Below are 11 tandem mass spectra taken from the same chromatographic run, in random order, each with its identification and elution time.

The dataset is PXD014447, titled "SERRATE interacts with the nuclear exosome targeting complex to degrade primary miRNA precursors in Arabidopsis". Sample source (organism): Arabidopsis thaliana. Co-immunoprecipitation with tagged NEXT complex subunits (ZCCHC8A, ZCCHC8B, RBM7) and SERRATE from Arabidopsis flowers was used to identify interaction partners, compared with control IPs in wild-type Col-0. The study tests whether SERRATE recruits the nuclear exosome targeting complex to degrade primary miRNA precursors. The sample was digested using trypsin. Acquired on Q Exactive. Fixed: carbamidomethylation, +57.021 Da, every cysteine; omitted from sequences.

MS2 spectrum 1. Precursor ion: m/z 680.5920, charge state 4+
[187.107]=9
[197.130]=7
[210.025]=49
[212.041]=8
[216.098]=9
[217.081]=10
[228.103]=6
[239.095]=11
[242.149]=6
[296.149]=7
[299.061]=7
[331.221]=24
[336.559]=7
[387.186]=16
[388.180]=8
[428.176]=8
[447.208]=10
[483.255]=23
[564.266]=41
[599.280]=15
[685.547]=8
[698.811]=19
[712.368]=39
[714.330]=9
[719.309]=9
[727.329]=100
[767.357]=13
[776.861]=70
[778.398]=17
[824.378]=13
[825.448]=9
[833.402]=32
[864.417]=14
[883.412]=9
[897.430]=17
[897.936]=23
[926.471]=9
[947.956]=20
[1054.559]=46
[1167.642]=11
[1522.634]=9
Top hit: KGSDPNLLTGAIVGGPDAYDNFADRR
Probability: 99%
Not ruled out: none close
Fragment annotation: [(331.221, "y2"), (778.398, "y6"), (564.266, "y9++"), (698.811, "y12++"), (727.329, "y13++"), (776.861, "y14++"), (833.402, "y15++"), (897.430, "y17++"), (947.956, "y18++"), (864.417, "y25+++"), (388.180, "b4"), (599.280, "b6"), (712.368, "b7"), (825.448, "b8"), (1054.559, "b11"), (1167.642, "b12"), (483.255, "b10-H2O++"), (242.149, "GAI internal"), (897.936, "y17++ isotope")]
RT (min): 121.3

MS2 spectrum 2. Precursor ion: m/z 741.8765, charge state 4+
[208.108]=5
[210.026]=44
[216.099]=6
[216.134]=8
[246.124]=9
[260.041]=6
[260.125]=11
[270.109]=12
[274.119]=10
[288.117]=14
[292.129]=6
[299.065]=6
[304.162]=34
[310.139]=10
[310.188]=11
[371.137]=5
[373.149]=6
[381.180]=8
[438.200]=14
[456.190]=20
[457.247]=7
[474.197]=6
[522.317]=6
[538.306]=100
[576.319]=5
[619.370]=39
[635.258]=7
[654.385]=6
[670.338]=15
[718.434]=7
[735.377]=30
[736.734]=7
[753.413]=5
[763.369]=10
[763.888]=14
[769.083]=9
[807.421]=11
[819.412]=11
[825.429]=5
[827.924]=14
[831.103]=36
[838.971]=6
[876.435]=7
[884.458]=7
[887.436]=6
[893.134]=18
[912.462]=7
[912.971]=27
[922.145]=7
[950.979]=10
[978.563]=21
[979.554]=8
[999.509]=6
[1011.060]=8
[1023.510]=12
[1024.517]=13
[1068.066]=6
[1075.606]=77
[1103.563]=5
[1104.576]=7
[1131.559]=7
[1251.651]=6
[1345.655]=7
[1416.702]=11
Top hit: (ac)-SASWADVADSEKAVSQSKPPYVPPHLR
Probability: 99%
Not ruled out: none close
Fragment annotation: [(522.317, "y4"), (619.370, "y5"), (310.188, "y5++"), (718.434, "y6"), (978.563, "y8"), (1075.606, "y9"), (538.306, "y9++"), (753.413, "y13++"), (1068.066, "y19++"), (769.083, "y21+++"), (807.421, "y22+++"), (831.103, "y23+++"), (893.134, "y24+++"), (922.145, "y25+++"), (288.117, "b3"), (474.197, "b4"), (270.109, "b3-H2O"), (456.190, "b4-H2O"), (260.125, "a3"), (216.099, "SQ internal"), (216.134, "SK internal"), (246.124, "SW-CO internal"), (274.119, "SW internal"), (373.149, "WAD internal"), (457.247, "PPYV internal")]
RT (min): 119.3

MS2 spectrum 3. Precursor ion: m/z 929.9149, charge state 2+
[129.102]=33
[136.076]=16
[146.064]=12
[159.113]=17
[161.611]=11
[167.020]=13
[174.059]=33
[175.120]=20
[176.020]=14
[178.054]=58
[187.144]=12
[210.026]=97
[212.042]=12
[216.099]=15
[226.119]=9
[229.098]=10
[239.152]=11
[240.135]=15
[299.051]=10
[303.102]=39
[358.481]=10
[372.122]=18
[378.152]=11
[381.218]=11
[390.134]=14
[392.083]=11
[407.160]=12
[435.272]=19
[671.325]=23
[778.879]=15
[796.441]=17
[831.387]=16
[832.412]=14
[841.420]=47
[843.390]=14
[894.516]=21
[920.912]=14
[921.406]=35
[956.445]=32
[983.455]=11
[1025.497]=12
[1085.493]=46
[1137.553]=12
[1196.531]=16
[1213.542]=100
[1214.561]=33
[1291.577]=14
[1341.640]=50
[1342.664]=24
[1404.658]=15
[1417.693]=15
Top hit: (ac)-MESQKQEDNEYIFR
Probability: 99%
Not ruled out: none close
Fragment annotation: [(175.120, "y1"), (435.272, "y3"), (841.420, "y6"), (956.445, "y7"), (1085.493, "y8"), (1213.542, "y9"), (1341.640, "y10"), (671.325, "y10++"), (778.879, "y12++"), (843.390, "y13++"), (174.059, "b1"), (303.102, "b2"), (390.134, "b3"), (1196.531, "y9-NH3"), (372.122, "b3-H2O"), (146.064, "a1"), (920.912, "p-H2O++"), (921.406, "p-NH3++"), (216.099, "SQ internal"), (136.076, "immonium Y")]
RT (min): 98.9

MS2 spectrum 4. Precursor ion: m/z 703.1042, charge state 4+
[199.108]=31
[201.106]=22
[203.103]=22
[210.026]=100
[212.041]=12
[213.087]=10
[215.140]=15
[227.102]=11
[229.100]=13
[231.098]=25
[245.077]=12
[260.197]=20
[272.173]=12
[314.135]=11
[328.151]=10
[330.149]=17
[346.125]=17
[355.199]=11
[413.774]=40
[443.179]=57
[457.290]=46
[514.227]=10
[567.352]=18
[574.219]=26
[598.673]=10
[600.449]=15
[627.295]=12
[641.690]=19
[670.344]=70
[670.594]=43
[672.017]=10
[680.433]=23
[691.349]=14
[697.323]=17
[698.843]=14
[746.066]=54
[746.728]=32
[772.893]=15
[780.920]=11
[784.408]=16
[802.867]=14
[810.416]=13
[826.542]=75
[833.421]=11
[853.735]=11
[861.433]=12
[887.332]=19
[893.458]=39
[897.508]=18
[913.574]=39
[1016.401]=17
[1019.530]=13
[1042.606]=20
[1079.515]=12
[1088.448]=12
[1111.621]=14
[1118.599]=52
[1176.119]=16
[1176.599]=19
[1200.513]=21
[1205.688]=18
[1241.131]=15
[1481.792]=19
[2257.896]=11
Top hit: MPTEDPTDEALKEFYESPEKVLLK
Probability: 99%
Not ruled out: none close
Fragment annotation: [(260.197, "y2"), (600.449, "y5"), (826.542, "y7"), (413.774, "y7++"), (913.574, "y8"), (457.290, "y8++"), (1042.606, "y9"), (1205.688, "y10"), (1481.792, "y12"), (897.508, "y15++"), (598.673, "y15+++"), (641.690, "y16+++"), (1019.530, "y17++"), (1118.599, "y19++"), (746.066, "y19+++"), (1176.119, "y20++"), (784.408, "y20+++"), (893.458, "y23+++"), (670.344, "y23++++"), (229.100, "b2"), (330.149, "b3"), (574.219, "b5"), (1016.401, "b9"), (1200.513, "b11"), (802.867, "b14++"), (201.106, "a2"), (698.843, "p-NH3++++"), (199.108, "PT internal"), (203.103, "TE-CO internal"), (213.087, "DP internal"), (227.102, "PE internal"), (231.098, "TE internal"), (245.077, "ED internal"), (314.135, "DPT internal"), (328.151, "PTE internal"), (346.125, "TED internal"), (355.199, "PEK internal"), (443.179, "PTED internal"), (567.352, "PEKVL internal"), (680.433, "PEKVLL internal"), (670.594, "y23++++ isotope")]
RT (min): 134.2

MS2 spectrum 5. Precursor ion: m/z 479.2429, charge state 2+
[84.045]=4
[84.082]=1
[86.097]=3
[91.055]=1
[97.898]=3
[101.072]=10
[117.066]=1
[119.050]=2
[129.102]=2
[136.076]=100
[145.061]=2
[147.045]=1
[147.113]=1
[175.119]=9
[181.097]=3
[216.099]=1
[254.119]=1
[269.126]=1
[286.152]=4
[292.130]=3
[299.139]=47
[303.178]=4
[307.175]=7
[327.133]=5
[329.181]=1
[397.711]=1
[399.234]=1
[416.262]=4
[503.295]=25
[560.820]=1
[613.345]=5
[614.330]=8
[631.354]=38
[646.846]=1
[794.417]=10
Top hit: YYQSLQR
Probability: 99%
Not ruled out: none close
Fragment annotation: [(175.119, "y1"), (303.178, "y2"), (416.262, "y3"), (503.295, "y4"), (631.354, "y5"), (794.417, "y6"), (397.711, "y6++"), (327.133, "b2"), (286.152, "y2-NH3"), (399.234, "y3-NH3"), (613.345, "y5-H2O"), (614.330, "y5-NH3"), (307.175, "y5-H2O++"), (299.139, "a2"), (216.099, "QS internal"), (292.130, "YQ internal"), (329.181, "QSL internal"), (84.045, "immonium Q-NH3"), (86.097, "immonium L/I"), (101.072, "immonium Q"), (136.076, "immonium Y")]
RT (min): 45.2

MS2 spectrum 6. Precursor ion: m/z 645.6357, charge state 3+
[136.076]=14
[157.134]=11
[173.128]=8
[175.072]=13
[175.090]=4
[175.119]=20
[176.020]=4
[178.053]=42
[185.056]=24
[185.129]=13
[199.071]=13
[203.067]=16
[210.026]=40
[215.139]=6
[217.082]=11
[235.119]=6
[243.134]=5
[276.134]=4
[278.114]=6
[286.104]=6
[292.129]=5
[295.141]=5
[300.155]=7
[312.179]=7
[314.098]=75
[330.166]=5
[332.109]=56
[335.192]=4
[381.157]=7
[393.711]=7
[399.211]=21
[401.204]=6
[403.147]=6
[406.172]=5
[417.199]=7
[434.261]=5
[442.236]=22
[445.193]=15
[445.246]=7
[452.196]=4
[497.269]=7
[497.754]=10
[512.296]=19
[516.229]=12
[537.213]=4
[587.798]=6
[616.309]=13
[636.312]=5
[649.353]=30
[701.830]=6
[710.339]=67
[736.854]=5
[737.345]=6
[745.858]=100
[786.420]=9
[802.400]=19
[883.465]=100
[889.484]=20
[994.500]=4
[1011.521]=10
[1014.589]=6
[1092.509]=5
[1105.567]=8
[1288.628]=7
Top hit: DSEIAMGGYQPHHLSHR
Probability: 99%
Not ruled out: none close
Fragment annotation: [(175.119, "y1"), (312.179, "y2"), (399.211, "y3"), (512.296, "y4"), (649.353, "y5"), (393.711, "y6++"), (883.465, "y7"), (442.236, "y7++"), (1011.521, "y8"), (587.798, "y9++"), (616.309, "y10++"), (1288.628, "y11"), (710.339, "y12++"), (745.858, "y13++"), (802.400, "y14++"), (203.067, "b2"), (332.109, "b3"), (445.193, "b4"), (516.229, "b5"), (994.500, "y8-NH3"), (497.754, "y8-NH3++"), (636.312, "y11-NH3++"), (701.830, "y12-NH3++"), (736.854, "y13-H2O++"), (737.345, "y13-NH3++"), (185.056, "b2-H2O"), (314.098, "b3-H2O"), (175.072, "a2"), (417.199, "a4"), (157.134, "IA-CO internal"), (185.129, "IA internal"), (199.071, "SE-H2O internal"), (215.139, "EI-CO internal"), (217.082, "SE internal"), (235.119, "PH internal"), (243.134, "EI internal"), (278.114, "GGY internal"), (292.129, "YQ internal"), (330.166, "SEI internal"), (401.204, "SEIA internal"), (406.172, "GGYQ internal"), (136.076, "immonium Y")]
RT (min): 70.9

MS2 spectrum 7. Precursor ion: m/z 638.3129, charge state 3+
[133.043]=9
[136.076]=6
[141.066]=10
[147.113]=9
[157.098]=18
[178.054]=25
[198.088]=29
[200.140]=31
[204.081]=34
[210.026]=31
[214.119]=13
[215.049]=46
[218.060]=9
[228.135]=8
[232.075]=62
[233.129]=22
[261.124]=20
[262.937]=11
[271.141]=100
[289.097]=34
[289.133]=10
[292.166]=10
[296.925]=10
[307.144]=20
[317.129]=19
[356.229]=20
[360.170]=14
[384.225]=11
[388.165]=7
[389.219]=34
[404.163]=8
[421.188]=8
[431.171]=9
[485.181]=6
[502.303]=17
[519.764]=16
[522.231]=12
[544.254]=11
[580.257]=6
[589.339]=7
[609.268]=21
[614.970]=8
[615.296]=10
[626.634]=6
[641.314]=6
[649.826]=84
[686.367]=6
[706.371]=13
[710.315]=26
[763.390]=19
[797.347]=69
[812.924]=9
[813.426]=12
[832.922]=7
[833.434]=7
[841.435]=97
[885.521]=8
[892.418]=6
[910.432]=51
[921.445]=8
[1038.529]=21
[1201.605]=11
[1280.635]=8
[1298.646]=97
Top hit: ACGVNIPYKISTSTNCK
Probability: 99%
Not ruled out: none close
Fragment annotation: [(147.113, "y1"), (307.144, "y2"), (421.188, "y3"), (522.231, "y4"), (609.268, "y5"), (710.315, "y6"), (797.347, "y7"), (910.432, "y8"), (1038.529, "y9"), (519.764, "y9++"), (1298.646, "y11"), (649.826, "y11++"), (706.371, "y12++"), (763.390, "y13++"), (812.924, "y14++"), (841.435, "y15++"), (921.445, "y16++"), (232.075, "b2"), (289.097, "b3"), (388.165, "b4"), (615.296, "b6"), (289.133, "y2-H2O"), (404.163, "y3-NH3"), (892.418, "y8-H2O"), (1280.635, "y11-H2O"), (641.314, "y11-NH3++"), (832.922, "y15-NH3++"), (485.181, "b5-NH3"), (204.081, "a2"), (360.170, "a4"), (157.098, "GV internal"), (200.140, "NI-CO internal"), (214.119, "VN internal"), (218.060, "CG internal"), (228.135, "NI internal"), (233.129, "PY-CO internal"), (261.124, "PY internal"), (271.141, "GVN internal"), (292.166, "YK internal"), (317.129, "CGV internal"), (384.225, "GVNI internal"), (389.219, "PYK internal"), (431.171, "CGVN internal"), (502.303, "IPYK internal"), (589.339, "PYKIS internal"), (133.043, "immonium C(cam)"), (136.076, "immonium Y"), (813.426, "y14++ isotope")]
RT (min): 81.8

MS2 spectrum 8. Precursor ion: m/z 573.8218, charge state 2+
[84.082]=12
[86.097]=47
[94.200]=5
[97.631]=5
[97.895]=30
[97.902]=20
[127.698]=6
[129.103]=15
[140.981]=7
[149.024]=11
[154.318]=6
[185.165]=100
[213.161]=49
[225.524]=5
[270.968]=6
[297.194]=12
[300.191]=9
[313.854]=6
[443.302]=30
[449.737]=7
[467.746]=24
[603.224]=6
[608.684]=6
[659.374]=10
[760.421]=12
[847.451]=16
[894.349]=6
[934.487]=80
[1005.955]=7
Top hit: LVSSTTDPAKK
Probability: 99%
Not ruled out: none close
Fragment annotation: [(443.302, "y4"), (659.374, "y6"), (760.421, "y7"), (847.451, "y8"), (934.487, "y9"), (467.746, "y9++"), (213.161, "b2"), (300.191, "b3"), (129.103, "y1-H2O"), (185.165, "a2"), (297.194, "PAK internal"), (84.082, "immonium K-NH3"), (86.097, "immonium L/I")]
RT (min): 22.0

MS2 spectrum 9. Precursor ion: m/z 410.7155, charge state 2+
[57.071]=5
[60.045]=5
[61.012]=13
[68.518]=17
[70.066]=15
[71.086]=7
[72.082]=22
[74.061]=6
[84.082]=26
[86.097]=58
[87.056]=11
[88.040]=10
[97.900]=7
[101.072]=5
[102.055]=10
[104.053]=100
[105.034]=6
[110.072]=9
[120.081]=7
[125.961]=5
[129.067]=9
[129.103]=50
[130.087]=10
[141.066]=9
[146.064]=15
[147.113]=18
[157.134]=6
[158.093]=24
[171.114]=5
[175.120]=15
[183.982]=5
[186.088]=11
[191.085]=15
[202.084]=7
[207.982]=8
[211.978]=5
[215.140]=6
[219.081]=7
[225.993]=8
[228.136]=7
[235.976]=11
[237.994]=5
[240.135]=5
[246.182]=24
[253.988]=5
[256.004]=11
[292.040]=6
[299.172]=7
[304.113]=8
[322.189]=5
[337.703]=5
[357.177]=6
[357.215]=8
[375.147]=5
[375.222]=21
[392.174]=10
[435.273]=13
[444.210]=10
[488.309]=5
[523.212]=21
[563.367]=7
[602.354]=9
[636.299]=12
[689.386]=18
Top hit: MSNIEVK
Probability: 99%
Not ruled out: none close
Fragment annotation: [(147.113, "y1"), (246.182, "y2"), (375.222, "y3"), (488.309, "y4"), (602.354, "y5"), (689.386, "y6"), (219.081, "b2"), (129.103, "y1-H2O"), (130.087, "y1-NH3"), (357.215, "y3-H2O"), (191.085, "a2"), (357.177, "NIE internal"), (444.210, "SNIE internal"), (60.045, "immonium S"), (72.082, "immonium V"), (84.082, "immonium K-NH3"), (86.097, "immonium L/I"), (87.056, "immonium N"), (102.055, "immonium E"), (104.053, "immonium M")]
Probably mixed in: NALMCGR (2+), giving y1 175.120, b2 186.088, b3 299.172, y3 392.174, y4 523.212, y5 636.299
RT (min): 37.8

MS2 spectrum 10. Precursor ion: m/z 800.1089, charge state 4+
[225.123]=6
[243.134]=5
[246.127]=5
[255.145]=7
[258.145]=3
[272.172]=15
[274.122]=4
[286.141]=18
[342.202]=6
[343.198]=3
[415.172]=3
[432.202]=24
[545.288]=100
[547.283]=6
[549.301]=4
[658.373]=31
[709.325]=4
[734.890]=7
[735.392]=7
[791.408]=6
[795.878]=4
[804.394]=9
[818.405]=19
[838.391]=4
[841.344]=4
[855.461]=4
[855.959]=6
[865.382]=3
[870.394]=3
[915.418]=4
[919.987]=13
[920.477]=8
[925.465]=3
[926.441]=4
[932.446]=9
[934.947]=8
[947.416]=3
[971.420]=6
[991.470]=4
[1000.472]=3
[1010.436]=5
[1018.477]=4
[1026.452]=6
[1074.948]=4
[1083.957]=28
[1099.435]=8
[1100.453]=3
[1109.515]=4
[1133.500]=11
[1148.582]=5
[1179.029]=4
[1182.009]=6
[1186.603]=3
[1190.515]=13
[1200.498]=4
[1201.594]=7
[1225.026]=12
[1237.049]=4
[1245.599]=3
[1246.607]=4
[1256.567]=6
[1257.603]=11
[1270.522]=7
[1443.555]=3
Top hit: DGLMATHDEETENFFRGTDVNCILCPR
Probability: 99%
Not ruled out: none close
Fragment annotation: [(272.172, "y2"), (432.202, "y3"), (545.288, "y4"), (658.373, "y5"), (818.405, "y6"), (932.446, "y7"), (804.394, "y13++"), (934.947, "y15++"), (1179.029, "y19++"), (870.394, "y21+++"), (971.420, "y24+++"), (286.141, "b3"), (841.344, "b8"), (1099.435, "b10"), (1200.498, "b11"), (1443.555, "b13"), (947.416, "b16++"), (1026.452, "b18++"), (1083.957, "b19++"), (1133.500, "b20++"), (1190.515, "b21++"), (1270.522, "b22++"), (255.145, "y2-NH3"), (415.172, "y3-NH3"), (915.418, "y7-NH3"), (795.878, "y13-NH3++"), (926.441, "y15-NH3++"), (1074.948, "b19-H2O++"), (1182.009, "b21-NH3++"), (258.145, "a3"), (246.127, "CI-CO internal"), (274.122, "CI internal")]
Probably mixed in: TIQFVDWCPTGFK (2+), giving b3 343.198, y5 549.301, y8 1010.436, y9 1109.515
RT (min): 133.1

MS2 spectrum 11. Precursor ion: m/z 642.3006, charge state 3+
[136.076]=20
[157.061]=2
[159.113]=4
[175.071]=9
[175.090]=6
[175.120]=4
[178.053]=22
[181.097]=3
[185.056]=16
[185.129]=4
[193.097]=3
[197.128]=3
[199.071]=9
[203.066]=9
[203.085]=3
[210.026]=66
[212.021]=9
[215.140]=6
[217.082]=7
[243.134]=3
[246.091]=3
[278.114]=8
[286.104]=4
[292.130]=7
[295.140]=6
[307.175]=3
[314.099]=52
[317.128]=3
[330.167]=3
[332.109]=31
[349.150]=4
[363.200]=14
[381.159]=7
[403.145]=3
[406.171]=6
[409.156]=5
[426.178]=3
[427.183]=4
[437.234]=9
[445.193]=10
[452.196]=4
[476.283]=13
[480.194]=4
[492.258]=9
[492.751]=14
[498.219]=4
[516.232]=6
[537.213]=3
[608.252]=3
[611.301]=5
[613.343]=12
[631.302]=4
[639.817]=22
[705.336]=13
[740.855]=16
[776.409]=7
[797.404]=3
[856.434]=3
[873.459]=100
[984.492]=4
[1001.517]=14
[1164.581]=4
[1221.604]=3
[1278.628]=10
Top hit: DSEIAMGGYQPYHLSTR
Probability: 99%
Not ruled out: none close
Fragment annotation: [(175.120, "y1"), (363.200, "y3"), (476.283, "y4"), (613.343, "y5"), (307.175, "y5++"), (776.409, "y6"), (873.459, "y7"), (437.234, "y7++"), (1001.517, "y8"), (1164.581, "y9"), (1221.604, "y10"), (611.301, "y10++"), (1278.628, "y11"), (639.817, "y11++"), (705.336, "y12++"), (740.855, "y13++"), (797.404, "y14++"), (203.066, "b2"), (332.109, "b3"), (445.193, "b4"), (516.232, "b5"), (856.434, "y7-NH3"), (984.492, "y8-NH3"), (492.258, "y8-H2O++"), (492.751, "y8-NH3++"), (631.302, "y11-NH3++"), (185.056, "b2-H2O"), (314.099, "b3-H2O"), (427.183, "b4-H2O"), (498.219, "b5-H2O"), (175.071, "a2"), (175.090, "AM-CO internal"), (185.129, "IA internal"), (199.071, "SE-H2O internal"), (203.085, "AM internal"), (215.140, "EI-CO internal"), (217.082, "SE internal"), (243.134, "EI internal"), (246.091, "MGG internal"), (278.114, "GGY internal"), (292.130, "YQ internal"), (317.128, "AMGG internal"), (330.167, "SEI internal"), (349.150, "GYQ internal"), (406.171, "GGYQ internal"), (409.156, "MGGY internal"), (136.076, "immonium Y")]
RT (min): 98.1